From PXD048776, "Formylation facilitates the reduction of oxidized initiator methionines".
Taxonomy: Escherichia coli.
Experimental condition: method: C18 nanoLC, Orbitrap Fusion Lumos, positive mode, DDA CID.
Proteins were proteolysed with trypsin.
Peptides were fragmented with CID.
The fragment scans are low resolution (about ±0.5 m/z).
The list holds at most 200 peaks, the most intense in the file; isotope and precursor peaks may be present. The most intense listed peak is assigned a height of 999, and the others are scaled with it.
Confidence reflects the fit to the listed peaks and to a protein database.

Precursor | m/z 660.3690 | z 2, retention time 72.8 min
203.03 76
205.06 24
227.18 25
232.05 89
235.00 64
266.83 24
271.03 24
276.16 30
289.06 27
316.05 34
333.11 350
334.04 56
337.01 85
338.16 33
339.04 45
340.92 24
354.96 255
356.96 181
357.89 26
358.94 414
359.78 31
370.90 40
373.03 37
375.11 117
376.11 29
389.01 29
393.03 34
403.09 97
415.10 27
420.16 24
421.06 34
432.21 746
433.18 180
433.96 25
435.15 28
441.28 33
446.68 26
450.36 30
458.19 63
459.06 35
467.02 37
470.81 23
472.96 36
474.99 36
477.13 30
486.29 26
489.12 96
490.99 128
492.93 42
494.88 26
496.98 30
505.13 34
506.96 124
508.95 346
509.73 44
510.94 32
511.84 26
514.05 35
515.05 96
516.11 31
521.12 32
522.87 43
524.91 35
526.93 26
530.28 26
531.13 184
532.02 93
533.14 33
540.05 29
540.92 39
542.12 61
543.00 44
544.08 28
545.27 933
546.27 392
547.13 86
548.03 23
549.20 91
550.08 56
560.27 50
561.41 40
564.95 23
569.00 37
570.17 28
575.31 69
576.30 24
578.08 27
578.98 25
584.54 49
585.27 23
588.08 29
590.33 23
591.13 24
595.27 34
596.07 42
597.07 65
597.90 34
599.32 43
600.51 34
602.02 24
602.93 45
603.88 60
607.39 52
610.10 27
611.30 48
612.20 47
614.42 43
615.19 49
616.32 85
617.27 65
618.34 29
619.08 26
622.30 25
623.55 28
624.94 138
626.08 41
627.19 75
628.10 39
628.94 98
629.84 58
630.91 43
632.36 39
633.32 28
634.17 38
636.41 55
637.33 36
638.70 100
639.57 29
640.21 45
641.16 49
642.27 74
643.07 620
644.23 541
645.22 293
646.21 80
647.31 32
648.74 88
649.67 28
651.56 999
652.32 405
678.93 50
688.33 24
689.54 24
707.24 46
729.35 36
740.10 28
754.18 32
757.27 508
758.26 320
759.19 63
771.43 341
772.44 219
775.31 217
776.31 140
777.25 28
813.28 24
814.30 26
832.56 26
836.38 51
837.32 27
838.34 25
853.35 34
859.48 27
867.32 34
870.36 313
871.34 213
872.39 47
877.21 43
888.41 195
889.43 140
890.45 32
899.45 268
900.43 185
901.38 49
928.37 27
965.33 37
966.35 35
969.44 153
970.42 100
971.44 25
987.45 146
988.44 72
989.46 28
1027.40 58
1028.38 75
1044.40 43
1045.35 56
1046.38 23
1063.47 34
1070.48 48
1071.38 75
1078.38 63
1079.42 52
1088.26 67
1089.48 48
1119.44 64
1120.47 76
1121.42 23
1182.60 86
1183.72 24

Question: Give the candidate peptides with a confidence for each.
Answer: EAGYQLIIVTGR (high)

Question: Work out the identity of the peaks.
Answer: y2 (232.05), y3 (333.11), y4 (432.21), y5 (545.27), y7 (771.43), y8 (899.45), b4 (421.06), b5 (549.20), b7 (775.31), b8 (888.41), b9 (987.45), b4-H2O (403.09), b5-H2O (531.13), b7-H2O (757.27), b8-H2O (870.36), b9-H2O (969.44), b10-H2O (1070.48), a5 (521.12), precursor-H2O(2+) (651.56), y4 iso1 (433.18), y5 iso1 (546.27), b7-H2O iso1 (758.26), y7 iso1 (772.44), b7 iso1 (776.31), b8 iso1 (889.43), y8 iso1 (900.43), b9 iso1 (988.44)

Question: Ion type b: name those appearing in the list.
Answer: b4, b5, b7, b8 and b9.

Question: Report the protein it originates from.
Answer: Pyridoxal phosphate phosphatase YbhA (ybhA, P21829), residues 34 to 45.